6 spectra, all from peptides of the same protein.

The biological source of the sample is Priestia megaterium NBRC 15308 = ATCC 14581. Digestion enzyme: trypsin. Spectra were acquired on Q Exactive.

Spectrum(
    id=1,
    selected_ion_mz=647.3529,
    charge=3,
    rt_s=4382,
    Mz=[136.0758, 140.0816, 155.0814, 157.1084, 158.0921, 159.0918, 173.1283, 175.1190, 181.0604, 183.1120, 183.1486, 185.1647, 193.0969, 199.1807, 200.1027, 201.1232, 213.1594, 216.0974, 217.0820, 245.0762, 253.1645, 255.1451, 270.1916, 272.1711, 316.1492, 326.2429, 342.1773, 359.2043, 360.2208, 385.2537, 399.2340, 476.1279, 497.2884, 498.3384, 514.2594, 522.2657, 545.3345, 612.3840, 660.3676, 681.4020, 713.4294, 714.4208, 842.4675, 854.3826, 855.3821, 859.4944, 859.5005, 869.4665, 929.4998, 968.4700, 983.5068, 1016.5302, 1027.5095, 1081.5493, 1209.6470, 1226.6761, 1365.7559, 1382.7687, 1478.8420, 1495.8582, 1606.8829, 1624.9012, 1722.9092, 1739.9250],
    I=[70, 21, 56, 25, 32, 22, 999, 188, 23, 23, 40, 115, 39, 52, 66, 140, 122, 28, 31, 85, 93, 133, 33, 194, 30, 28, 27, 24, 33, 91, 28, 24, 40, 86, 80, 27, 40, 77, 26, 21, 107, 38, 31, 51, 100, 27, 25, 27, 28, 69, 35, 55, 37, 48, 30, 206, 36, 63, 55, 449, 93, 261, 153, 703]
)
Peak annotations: 175.1190 y1 | 272.1711 y2 | 385.2537 y3 | 498.3384 y4 | 612.3840 y5 | 713.4294 y6 | 842.4675 y7 | 929.4998 y8 | 1016.5302 y9 | 1226.6761 y11 | 1382.7687 y12 | 1495.8582 y13 | 1624.9012 y14 | 1739.9250 y15 | 201.1232 b2 | 316.1492 b3 | 157.1084 y1-H2O | 158.0921 y1-NH3 | 255.1451 y2-NH3 | 1209.6470 y11-NH3 | 1365.7559 y12-NH3 | 1478.8420 y13-NH3 | 1606.8829 y14-H2O | 1722.9092 y15-NH3 | 183.1120 b2-H2O | 1081.5493 b10-NH3 | 173.1283 a2 | 216.0974 TN internal | 217.0820 SE internal | 245.0762 DE internal | 270.1916 IR internal | 399.2340 EIR internal | 514.2594 DEIR internal
Top hit: SIDEIRPLSSETNLLPR, 0.99
Another precursor seems to contribute: VLLISNMYPSR [z=2] - 213.1594 b2 | 326.2429 b3 | 359.2043 y3 | 522.2657 y4 | 854.3826 y7

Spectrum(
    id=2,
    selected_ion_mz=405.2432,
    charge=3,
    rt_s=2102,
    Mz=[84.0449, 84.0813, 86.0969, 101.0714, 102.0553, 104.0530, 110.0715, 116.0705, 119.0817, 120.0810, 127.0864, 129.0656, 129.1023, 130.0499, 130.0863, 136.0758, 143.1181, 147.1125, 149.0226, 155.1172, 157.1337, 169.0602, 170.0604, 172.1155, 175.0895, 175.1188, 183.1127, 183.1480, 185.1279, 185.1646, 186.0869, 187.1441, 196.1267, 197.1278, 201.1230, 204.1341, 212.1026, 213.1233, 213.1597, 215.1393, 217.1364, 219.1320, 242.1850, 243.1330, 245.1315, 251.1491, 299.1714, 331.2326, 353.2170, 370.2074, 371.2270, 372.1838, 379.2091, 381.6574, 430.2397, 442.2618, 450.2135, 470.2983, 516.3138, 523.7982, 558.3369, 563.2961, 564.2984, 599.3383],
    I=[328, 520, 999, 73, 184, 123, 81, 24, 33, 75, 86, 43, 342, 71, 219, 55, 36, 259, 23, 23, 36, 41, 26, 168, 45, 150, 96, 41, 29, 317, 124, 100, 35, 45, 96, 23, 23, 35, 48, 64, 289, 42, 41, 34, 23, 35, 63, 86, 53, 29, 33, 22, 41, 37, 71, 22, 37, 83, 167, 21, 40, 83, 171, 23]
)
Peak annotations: 147.1125 y1 | 331.2326 y3 | 516.3138 y5 | 242.1850 b2 | 371.2270 b3 | 470.2983 b4 | 599.3383 b5 | 129.1023 y1-H2O | 130.0863 y1-NH3 | 201.1230 y2-NH3 | 442.2618 y4-NH3 | 353.2170 b3-H2O | 299.1714 GQL internal | 370.2074 GQLA internal | 84.0449 Imm-E-H2O | 84.0813 Imm-K-NH3 | 86.0969 Imm-L/I | 101.0714 Imm-Q | 102.0553 Imm-E
Top hit: KLEVEVGQLAK, 0.99

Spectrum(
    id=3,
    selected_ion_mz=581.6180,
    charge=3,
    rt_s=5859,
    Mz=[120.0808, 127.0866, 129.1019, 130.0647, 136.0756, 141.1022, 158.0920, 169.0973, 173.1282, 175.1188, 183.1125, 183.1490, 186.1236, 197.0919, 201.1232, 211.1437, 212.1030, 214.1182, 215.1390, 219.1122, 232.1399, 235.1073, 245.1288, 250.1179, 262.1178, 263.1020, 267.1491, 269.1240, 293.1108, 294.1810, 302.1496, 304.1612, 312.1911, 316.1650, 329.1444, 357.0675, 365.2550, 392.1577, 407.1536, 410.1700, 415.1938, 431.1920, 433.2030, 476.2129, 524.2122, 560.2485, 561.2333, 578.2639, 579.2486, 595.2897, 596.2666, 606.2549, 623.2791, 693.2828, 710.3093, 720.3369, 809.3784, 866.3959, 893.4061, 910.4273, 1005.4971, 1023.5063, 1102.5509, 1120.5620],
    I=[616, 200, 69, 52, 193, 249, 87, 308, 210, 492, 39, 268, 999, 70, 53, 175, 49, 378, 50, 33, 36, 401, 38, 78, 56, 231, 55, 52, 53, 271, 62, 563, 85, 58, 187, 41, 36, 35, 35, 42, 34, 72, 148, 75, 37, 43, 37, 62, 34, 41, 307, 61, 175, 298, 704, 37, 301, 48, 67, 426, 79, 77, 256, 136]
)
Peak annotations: 175.1188 y1 | 304.1612 y2 | 433.2030 y3 | 596.2666 y4 | 710.3093 y5 | 809.3784 y6 | 910.4273 y7 | 1023.5063 y8 | 1120.5620 y9 | 214.1182 b2 | 329.1444 b3 | 476.2129 b4 | 623.2791 b5 | 720.3369 b6 | 158.0920 y1-NH3 | 415.1938 y3-H2O | 693.2828 y5-NH3 | 893.4061 y7-NH3 | 1005.4971 y8-H2O | 1102.5509 y9-H2O | 197.0919 b2-NH3 | 606.2549 b5-NH3 | 186.1236 a2 | 595.2897 a5 | 173.1282 TV-CO internal | 183.1125 TV-H2O internal | 183.1490 PL-CO internal | 201.1232 TV internal | 211.1437 PL internal | 215.1390 LT internal | 235.1073 DF-CO internal | 245.1288 FP internal | 263.1020 DF internal | 293.1108 YE internal | 294.1810 PLT-H2O internal | 312.1911 PLT internal | 407.1536 NYE internal | 410.1700 DFF internal | 120.0808 Imm-F | 136.0756 Imm-Y
Top hit: NVDFFPLTVNYEER, 0.99

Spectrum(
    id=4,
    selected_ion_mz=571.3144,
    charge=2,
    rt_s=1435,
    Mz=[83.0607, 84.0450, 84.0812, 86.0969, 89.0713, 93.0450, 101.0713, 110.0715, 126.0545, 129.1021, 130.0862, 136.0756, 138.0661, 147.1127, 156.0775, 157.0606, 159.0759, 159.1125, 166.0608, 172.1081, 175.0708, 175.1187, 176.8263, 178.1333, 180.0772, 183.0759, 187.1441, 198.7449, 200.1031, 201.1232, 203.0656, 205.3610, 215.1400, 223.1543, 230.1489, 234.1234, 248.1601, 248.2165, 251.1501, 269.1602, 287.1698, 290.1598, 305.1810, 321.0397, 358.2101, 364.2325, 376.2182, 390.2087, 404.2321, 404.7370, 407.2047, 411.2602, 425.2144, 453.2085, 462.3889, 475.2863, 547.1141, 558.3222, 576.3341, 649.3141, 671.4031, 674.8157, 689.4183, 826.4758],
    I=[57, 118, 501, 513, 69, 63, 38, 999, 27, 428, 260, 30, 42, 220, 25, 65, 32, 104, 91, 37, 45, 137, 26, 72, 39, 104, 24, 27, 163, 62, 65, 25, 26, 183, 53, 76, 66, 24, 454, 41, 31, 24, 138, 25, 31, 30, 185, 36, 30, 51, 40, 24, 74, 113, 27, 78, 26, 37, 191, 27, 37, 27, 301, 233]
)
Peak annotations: 147.1127 y1 | 248.1601 y2 | 305.1810 y3 | 376.2182 y4 | 475.2863 y5 | 576.3341 y6 | 689.4183 y7 | 826.4758 y8 | 203.0656 b2 | 453.2085 b4 | 129.1021 y1-H2O | 130.0862 y1-NH3 | 230.1489 y2-H2O | 287.1698 y3-H2O | 358.2101 y4-H2O | 558.3222 y6-H2O | 671.4031 y7-H2O | 404.7370 y8-H2O(2+) | 175.0708 a2 | 425.2144 a4 | 159.0759 GT internal | 187.1441 LT-CO internal | 201.1232 TV internal | 215.1400 LT internal | 223.1543 IH-CO internal | 251.1501 IH internal | 364.2325 IHL internal | 84.0812 Imm-K-NH3 | 86.0969 Imm-L/I | 110.0715 Imm-H
Top hit: SDIHLTVAGTK, 0.99

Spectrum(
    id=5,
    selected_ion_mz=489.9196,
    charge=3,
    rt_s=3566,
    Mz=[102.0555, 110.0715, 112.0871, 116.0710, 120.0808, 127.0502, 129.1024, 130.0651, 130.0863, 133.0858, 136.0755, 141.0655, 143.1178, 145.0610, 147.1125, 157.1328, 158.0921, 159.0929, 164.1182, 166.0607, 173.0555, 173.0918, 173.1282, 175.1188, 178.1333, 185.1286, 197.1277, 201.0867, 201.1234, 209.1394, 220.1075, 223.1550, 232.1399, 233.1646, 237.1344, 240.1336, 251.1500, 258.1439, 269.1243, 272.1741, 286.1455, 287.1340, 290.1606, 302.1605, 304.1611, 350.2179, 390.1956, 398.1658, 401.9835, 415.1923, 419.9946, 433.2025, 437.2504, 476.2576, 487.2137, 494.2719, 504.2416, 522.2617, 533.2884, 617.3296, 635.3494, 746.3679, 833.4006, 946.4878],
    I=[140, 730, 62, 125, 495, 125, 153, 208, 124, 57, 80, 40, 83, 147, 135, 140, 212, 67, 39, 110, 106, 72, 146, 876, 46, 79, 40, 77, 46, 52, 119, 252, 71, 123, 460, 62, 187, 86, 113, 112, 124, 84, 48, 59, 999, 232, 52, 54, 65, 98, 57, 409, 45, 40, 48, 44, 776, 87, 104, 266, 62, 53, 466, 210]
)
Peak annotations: 175.1188 y1 | 304.1611 y2 | 433.2025 y3 | 504.2416 y4 | 617.3296 y5 | 746.3679 y6 | 833.4006 y7 | 946.4878 y8 | 173.0555 b2 | 522.2617 b5 | 635.3494 b6 | 158.0921 y1-NH3 | 287.1340 y2-NH3 | 415.1923 y3-H2O | 487.2137 y4-NH3 | 145.0610 a2 | 258.1439 a3 | 494.2719 a5 | 157.1328 LA-CO internal | 173.0918 AE-CO internal | 173.1282 IS-CO internal | 185.1286 LA internal | 201.0867 AE internal | 201.1234 IS internal | 209.1394 VH-CO internal | 223.1550 HI-CO internal | 237.1344 VH internal | 251.1500 HI internal | 350.2179 LVH internal | 437.2504 VHIS internal | 102.0555 Imm-E | 110.0715 Imm-H | 112.0871 Imm-R-NH3
Top hit: DGLVHISELAEER, 0.99

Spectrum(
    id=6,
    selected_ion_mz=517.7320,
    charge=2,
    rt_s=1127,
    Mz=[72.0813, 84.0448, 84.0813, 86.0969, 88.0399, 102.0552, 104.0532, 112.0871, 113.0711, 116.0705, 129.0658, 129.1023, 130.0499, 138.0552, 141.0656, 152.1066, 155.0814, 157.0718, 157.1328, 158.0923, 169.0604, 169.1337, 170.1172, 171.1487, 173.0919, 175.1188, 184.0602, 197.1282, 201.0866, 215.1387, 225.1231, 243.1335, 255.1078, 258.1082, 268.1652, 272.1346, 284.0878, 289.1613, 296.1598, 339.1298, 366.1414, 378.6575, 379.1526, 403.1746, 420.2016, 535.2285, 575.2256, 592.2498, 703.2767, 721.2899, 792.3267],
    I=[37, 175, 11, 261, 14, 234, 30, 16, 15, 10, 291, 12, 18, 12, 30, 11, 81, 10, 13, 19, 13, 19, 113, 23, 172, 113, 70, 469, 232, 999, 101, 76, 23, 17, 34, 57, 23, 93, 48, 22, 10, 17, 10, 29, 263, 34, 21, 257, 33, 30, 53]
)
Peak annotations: 175.1188 y1 | 289.1613 y2 | 420.2016 y3 | 535.2285 y4 | 592.2498 y5 | 721.2899 y6 | 792.3267 y7 | 243.1335 b2 | 158.0923 y1-NH3 | 272.1346 y2-NH3 | 403.1746 y3-NH3 | 575.2256 y5-NH3 | 703.2767 y6-H2O | 225.1231 b2-H2O | 296.1598 b3-H2O | 102.0552 a1 | 215.1387 a2 | 173.0919 AE-CO internal | 201.0866 AE internal | 258.1082 AEG internal | 84.0448 Imm-E-H2O | 86.0969 Imm-L/I | 88.0399 Imm-D | 104.0532 Imm-M | 112.0871 Imm-R-NH3
Top hit: EIAEGDMNR, 0.99

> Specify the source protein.
Polyribonucleotide nucleotidyltransferase (pnp, A0A0B6AVR9).

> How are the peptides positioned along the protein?
KLEVEVGQLAK (16-26), NVDFFPLTVNYEER (53-66), SDIHLTVAGTK (173-183), EIAEGDMNR (248-256), SIDEIRPLSSETNLLPR (321-337), DGLVHISELAEER (647-659).

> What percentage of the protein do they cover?
Coverage: 75 of 708 residues, 11%.